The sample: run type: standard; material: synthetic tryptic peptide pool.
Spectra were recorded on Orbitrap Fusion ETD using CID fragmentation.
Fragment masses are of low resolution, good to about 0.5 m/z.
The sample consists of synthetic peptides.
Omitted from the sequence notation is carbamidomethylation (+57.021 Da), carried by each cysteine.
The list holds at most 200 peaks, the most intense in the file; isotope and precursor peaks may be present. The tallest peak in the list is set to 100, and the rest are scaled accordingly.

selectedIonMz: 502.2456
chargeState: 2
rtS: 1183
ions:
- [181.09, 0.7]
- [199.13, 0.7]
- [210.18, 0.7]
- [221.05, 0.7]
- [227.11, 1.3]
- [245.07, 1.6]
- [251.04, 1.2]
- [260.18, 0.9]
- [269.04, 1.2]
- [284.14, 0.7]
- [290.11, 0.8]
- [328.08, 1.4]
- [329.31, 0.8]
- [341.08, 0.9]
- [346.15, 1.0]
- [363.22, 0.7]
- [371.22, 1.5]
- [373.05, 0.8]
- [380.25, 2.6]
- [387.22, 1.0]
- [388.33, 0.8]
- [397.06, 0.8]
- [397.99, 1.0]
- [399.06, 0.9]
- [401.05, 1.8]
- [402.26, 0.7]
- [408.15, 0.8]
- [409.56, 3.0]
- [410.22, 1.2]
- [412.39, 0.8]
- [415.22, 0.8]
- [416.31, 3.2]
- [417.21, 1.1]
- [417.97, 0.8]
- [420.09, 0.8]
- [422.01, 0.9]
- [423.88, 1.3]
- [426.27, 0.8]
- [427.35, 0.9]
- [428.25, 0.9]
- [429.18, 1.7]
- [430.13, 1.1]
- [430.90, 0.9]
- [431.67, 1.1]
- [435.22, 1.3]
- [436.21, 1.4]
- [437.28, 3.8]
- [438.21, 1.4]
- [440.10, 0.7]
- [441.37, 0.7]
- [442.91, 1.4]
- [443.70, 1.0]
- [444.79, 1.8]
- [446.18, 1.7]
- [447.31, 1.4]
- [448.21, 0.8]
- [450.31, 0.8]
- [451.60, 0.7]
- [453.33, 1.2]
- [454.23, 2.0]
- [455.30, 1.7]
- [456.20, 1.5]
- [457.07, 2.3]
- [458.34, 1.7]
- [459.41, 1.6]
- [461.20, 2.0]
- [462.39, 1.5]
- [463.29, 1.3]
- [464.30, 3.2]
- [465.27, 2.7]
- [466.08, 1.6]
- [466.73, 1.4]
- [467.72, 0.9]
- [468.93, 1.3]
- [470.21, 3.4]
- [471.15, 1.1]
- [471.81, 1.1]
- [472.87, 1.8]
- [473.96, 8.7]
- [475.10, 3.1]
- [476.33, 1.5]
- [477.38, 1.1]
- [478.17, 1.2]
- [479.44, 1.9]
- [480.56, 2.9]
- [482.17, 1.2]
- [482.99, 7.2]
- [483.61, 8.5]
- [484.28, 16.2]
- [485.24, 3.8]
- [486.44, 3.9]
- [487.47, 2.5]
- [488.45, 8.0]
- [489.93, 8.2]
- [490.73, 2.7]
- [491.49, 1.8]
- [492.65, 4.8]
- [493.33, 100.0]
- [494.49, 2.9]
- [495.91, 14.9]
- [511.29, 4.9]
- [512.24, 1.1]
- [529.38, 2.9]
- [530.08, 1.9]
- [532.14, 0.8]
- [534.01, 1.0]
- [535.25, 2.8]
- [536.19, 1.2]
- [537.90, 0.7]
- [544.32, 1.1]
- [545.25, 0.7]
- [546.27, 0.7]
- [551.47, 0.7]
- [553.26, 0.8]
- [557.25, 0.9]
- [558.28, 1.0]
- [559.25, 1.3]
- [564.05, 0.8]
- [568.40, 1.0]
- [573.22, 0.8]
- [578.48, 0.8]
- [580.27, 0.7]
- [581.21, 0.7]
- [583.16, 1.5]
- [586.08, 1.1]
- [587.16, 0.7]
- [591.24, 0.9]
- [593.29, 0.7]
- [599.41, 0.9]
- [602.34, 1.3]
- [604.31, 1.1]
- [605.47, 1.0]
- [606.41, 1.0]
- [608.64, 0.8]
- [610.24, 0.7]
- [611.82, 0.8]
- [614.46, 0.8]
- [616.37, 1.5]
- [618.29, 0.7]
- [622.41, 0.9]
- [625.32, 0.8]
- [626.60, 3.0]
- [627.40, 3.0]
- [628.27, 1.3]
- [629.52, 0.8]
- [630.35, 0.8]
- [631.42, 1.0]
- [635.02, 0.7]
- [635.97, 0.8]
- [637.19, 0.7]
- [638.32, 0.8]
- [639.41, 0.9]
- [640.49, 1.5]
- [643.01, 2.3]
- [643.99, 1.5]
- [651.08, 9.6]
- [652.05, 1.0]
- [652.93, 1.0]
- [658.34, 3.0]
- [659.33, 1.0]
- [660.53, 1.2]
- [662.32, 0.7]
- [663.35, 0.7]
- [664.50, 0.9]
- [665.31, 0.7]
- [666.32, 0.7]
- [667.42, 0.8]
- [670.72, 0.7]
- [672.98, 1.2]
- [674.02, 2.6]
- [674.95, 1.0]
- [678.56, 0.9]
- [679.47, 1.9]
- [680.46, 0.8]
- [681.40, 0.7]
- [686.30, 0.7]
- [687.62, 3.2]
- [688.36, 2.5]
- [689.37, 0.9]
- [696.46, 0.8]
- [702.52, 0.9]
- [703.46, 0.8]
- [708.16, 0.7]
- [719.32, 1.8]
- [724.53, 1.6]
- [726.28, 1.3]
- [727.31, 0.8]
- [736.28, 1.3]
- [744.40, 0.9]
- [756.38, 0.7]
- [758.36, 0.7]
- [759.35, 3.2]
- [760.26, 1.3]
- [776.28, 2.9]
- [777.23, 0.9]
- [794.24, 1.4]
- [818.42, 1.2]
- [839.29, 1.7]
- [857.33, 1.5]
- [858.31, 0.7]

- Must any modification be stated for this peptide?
  None.

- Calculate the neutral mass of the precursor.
  1002.477 Da, i.e. (m/z − 1.00728) × 2.

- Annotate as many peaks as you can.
  y4-NH3 (437.28); y4-NH3 13C (438.21); p-H2O^2+ (493.33); y5 (511.29); y5 13C (512.24); y6 (658.34); y6 13C (659.33); y7 (759.35); y7 13C (760.26)

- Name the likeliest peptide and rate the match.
  EDTFGGHLK, confident, 99%